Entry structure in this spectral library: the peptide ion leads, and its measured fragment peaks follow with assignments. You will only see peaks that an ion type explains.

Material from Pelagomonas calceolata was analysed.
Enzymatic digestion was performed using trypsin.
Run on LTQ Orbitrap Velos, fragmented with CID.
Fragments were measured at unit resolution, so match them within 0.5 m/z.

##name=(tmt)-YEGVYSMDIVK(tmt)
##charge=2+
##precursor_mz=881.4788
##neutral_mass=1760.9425
mass	RA	annotation
365.19	80	a1
376.26	516	y1
377.26	93	y1 isotope
393.17	189	b1
475.33	342	y2
476.26	61	y2 isotope
494.15	120	a2
522.25	365	b2
523.24	133	b2 isotope
579.28	457	b3
580.27	58	b3 isotope
588.43	999	y3
589.41	182	y3 isotope
650.38	306	a4
678.35	577	b4
679.36	175	b4 isotope
703.45	197	y4
704.42	61	y4 isotope
813.42	65	a5
834.46	144	y5
835.52	73	y5 isotope
841.46	423	b5
842.42	143	b5 isotope
910.49	64	b6-H2O
921.52	346	y6
922.55	147	y6 isotope
928.44	168	b6
929.50	80	b6 isotope
1041.45	78	b7-H2O
1059.49	109	b7
1084.62	502	y7
1085.54	268	y7 isotope
1174.55	957	b8
1175.55	587	b8 isotope
1183.67	56	y8
1240.71	345	y9
1241.65	172	y9 isotope
1287.59	192	b9
1369.71	189	y10
1370.66	101	y10 isotope
1386.72	248	b10
1387.70	147	b10 isotope
Estimated confidence: almost certain, 99%

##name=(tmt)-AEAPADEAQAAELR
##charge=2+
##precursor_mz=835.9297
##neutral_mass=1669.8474
mass	RA	annotation
288.14	211	y2
301.19	206	b1
402.21	249	a2
430.23	868	b2
431.36	158	b2 isotope
444.25	101	y8^2+
473.28	165	a3
501.27	722	b3
502.23	171	b3 isotope
559.31	74	y5
669.46	186	b5
687.43	72	y6
758.44	329	y7
759.47	114	y7 isotope
784.46	911	b6
785.49	414	b6 isotope
869.55	83	y8-H2O
887.53	999	y8
888.53	446	y8 isotope
913.49	211	b7
914.48	120	b7 isotope
984.53	150	b8
1002.56	88	y9
1112.59	132	b9
1113.64	61	b9 isotope
1170.68	870	y11
1171.65	561	y11 isotope
1183.75	106	b10
1241.70	404	y12
1242.70	229	y12 isotope
1254.62	113	b11
1255.76	61	b11 isotope
1370.75	193	y13
1371.91	116	y13 isotope
1383.75	229	b12
1384.73	146	b12 isotope
1496.77	140	b13
1497.76	71	b13 isotope
Estimated confidence: almost certain, 99%